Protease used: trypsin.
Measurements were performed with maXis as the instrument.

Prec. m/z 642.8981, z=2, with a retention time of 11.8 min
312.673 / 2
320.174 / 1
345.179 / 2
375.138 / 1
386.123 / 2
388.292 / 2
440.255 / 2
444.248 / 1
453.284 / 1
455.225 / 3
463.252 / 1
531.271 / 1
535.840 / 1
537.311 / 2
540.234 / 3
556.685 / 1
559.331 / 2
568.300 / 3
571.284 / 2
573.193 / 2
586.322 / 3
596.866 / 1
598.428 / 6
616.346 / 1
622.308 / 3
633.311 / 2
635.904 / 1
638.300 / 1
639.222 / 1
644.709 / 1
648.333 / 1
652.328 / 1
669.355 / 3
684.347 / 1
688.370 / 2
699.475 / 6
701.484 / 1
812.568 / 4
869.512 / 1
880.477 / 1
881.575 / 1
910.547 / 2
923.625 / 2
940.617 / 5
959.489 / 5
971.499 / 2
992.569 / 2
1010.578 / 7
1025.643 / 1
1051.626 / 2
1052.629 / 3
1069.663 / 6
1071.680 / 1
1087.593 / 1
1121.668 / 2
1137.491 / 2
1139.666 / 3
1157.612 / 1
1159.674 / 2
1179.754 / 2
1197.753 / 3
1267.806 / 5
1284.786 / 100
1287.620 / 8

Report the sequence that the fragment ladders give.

With a charge of 2+, the precursor at m/z 642.8981 amounts to 1283.782 Da as a neutral molecule.

y-ion series, C-terminus onward, starting at 19.018 (water plus a proton):
y 388.292: +369.274 = an unassigned stretch
y 598.428: +210.136 = a mass that would fit L/I + P
y 699.475: +101.047 = T
y 812.568: +113.093 = L/I
y 940.617: +128.049 = Q
y 1069.663: +129.046 = E
y 1197.753: +128.090 = K
Step from the final y ion to the whole peptide (MH+): 87.04 = S

We read the b series from the N-terminus, starting from a proton (1.007):
b 345.179: +344.172 = an unassigned stretch
b 586.322: +241.143 = a mass that would fit L/I + Q
b 1010.578: +424.256 = an unassigned stretch
Taking water and the last b ion from MH+ leaves 256.20 = a mass that would fit K + K

Across the two ladders, b 1010.578 to the complement of y 388.292: 113.07 = L/I

These singly charged ions give only part of the sequence: SKEQLT[210.136 Da]L[256.20 Da]. I and L are not distinguished.

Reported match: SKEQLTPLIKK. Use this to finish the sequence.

210.136: PL, 210.137 by calculation
256.20: KK, 256.190 by calculation
Calculated mass 1283.781 Da; observed 1283.782 Da.

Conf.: very strong
Fragment assignments: 345.179 b3 | 388.292 y3 | 440.255 b8-H2O^2 | 455.225 b4-H2O | 568.300 b5-H2O | 586.322 b5 | 598.428 y5 | 669.355 b6-H2O | 699.475 y6 | 812.568 y7 | 880.477 b8-NH3 | 940.617 y8 | 992.569 b9-H2O | 1010.578 b9 | 1052.629 y9-NH3 | 1069.663 y9 | 1121.668 b10-NH3 | 1179.754 y10-H2O | 1197.753 y10 | 1284.786 prec